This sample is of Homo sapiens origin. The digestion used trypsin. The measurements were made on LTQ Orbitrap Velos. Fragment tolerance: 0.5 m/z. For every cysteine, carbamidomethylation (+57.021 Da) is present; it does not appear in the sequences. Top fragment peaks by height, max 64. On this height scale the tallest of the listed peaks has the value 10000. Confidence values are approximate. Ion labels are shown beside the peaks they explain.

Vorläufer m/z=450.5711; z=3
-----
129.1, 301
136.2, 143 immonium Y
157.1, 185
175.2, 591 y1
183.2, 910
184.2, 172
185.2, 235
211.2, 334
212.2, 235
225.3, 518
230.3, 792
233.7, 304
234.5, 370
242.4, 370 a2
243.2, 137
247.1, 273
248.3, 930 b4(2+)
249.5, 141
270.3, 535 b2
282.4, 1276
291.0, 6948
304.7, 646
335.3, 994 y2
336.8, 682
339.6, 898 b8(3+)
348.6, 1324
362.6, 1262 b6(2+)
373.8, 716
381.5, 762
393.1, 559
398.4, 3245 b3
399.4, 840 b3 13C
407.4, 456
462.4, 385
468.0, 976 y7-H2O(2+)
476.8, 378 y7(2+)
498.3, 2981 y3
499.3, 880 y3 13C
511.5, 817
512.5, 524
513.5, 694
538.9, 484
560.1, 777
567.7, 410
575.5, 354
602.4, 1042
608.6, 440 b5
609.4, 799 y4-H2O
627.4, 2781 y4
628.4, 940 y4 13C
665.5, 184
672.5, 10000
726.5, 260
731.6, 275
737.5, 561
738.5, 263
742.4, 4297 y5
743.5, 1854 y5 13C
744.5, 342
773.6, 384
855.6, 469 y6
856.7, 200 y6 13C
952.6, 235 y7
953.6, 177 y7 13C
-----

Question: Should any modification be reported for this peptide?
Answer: Nope.

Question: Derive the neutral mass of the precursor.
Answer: 1348.691 Da = 3 × (m/z − 1.00728).

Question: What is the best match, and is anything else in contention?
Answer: RLKPIDEYCR
Certainty: near certain

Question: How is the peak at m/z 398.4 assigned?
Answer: m/z 398.4, ion b3, the first 3 residues (RLK), charge 1+.

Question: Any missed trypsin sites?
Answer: No cut occurred after R1, so the count is 1.

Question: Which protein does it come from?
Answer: SH3 and PX domain-containing protein 2A (SH3PXD2A, Q5TCZ1), residues 93 to 102.

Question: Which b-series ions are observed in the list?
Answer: b2, b3, b4, b5, b6 and b8.